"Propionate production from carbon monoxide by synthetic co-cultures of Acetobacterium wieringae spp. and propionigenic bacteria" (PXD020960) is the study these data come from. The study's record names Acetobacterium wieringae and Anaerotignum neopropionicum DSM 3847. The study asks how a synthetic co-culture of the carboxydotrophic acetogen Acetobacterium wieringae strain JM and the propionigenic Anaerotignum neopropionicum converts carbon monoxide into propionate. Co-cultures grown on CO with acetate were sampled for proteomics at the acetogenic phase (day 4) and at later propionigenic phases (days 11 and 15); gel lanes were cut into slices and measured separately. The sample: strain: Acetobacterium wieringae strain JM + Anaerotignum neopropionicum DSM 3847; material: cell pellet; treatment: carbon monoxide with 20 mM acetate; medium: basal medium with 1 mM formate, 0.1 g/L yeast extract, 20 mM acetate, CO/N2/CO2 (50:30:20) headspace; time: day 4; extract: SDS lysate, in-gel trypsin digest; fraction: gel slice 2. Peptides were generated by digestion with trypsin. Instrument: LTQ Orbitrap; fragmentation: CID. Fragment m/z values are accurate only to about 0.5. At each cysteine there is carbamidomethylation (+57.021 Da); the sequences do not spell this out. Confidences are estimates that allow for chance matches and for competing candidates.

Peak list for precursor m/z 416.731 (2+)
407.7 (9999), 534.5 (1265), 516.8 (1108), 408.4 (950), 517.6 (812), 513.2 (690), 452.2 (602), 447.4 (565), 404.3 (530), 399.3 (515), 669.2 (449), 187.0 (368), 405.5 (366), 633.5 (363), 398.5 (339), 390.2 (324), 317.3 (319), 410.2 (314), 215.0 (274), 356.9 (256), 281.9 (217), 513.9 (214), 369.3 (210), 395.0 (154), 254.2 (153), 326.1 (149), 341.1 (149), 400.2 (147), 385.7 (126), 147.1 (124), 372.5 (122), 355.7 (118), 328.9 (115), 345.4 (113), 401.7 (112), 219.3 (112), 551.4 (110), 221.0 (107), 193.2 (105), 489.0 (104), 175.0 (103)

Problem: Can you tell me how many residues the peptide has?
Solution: It contains 9 residues.

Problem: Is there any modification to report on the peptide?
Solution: No, nothing to report.

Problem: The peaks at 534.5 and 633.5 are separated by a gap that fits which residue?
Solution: The observed gap, 99.0, agrees with the residue mass of valine (V), 99.1.

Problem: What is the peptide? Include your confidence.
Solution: QAVSGSGVK
Confidence: 99%
Alternatives: none close

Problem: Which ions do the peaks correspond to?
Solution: 317.3 y7(2+); 369.3 b4-NH3; 390.2 y4; 407.7 prec-H2O(2+); 447.4 y5; 513.2 b6-NH3; 534.5 y6; 633.5 y7

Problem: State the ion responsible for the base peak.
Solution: The peak at m/z 407.7 belongs to prec-H2O(2+), i.e. the whole peptide after loss of water.

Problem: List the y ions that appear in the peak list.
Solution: y4, y5, y6 and y7.